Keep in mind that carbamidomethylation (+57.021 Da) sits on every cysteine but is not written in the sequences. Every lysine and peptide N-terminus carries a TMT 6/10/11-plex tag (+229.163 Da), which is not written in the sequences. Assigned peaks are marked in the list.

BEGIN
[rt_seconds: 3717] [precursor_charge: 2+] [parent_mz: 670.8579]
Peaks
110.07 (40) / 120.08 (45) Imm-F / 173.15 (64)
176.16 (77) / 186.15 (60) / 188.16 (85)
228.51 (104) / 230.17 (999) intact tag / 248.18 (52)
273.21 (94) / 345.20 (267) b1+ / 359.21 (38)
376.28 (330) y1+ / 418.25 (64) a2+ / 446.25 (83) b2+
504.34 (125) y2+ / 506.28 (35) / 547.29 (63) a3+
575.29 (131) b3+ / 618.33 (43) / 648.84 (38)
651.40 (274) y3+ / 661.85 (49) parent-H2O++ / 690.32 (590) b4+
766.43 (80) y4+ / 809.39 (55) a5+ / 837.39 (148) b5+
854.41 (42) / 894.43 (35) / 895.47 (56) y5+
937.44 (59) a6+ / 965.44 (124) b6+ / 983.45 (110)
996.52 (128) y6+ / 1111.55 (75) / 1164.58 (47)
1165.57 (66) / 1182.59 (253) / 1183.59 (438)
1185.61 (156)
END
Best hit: DTEDFQK
P(correct): 99%
Mods: only the fixed ones
Formula: C53[13C]8H95N11[15N]2O20
Calculated mass: 1339.7025 Da
Precursor mass error: -1.0 ppm
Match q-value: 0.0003
Observed mass: 1339.701 Da
Order taken from the database: none

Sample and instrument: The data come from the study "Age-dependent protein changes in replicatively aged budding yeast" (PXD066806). Taxonomy: Saccharomyces cerevisiae. The sample: strain: BY4743 (diploid); material: isolated nuclei. Digested with trypsin. Mass spectrometer: Q Exactive.